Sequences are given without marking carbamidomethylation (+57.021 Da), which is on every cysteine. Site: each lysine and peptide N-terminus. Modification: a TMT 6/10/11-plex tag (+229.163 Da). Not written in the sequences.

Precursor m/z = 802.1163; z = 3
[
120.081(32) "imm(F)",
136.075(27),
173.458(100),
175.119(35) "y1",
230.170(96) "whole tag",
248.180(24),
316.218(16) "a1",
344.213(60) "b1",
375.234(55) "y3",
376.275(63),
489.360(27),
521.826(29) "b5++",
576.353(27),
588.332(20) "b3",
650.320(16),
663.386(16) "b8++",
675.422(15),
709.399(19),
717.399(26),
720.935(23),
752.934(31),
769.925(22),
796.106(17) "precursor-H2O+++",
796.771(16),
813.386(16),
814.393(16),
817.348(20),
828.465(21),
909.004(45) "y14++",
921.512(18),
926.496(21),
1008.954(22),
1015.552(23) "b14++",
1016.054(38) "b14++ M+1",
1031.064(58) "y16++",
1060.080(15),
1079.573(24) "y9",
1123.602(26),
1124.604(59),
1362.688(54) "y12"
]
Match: NPFPKPGESEIFIDSIR
Match probability: 0.90
Runners-up: -
Mods: only the fixed ones; Molecular formula: C105[13C]8H176N24[15N]2O31; Calculated monoisotopic mass: 2403.3204 Da; Precursor error: +2.8 ppm; Matched intensity: 48%; Bonds covered: 6 of 16; Source protein: Leucine-rich repeat-containing protein 18 (LRRC18, Q8N456); Neutral mass: 2403.327 Da; Residues whose order the peaks leave open: P2-F3, P4-K5, P6-E8, S9-D14, S15-I16

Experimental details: Taxon: Homo sapiens. Sample details: material: sperm from semen; clinical group: normal. Proteins were cut into peptides with trypsin. Fragmentation: HCD; instrument: Orbitrap Fusion.